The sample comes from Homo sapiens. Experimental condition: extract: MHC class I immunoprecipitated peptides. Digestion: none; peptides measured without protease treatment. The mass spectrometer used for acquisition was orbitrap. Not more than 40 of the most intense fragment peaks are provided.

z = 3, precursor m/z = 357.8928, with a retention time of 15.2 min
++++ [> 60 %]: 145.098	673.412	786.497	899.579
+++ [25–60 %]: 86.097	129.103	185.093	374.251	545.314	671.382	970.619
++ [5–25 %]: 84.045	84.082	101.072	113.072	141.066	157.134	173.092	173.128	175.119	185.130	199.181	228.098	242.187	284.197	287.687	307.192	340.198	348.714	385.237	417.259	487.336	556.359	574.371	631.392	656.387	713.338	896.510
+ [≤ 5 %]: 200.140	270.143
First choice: TAILKQKNR - 99%
PTMs: none; Cleavages seen: 7 of 8; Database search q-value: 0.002; From protein: Transitional endoplasmic reticulum ATPase (VCP, P55072); Measured neutral mass: 1070.657 Da; Stretches of unproven order: K7-N8
Marked peaks:
imm. Q-17 84.045
imm. K-17 84.082
imm. L/I 86.097
imm. Q 101.072
a2 145.098
int(AI-28) 157.134
b2 173.092
y1 175.119
int(AI) 185.130
int(LK) 242.187
y6-17^2+ 385.237
y3 417.259
y4 545.314
y5-17 656.387
y5 673.412
y6 786.497
y7 899.579
y8 970.619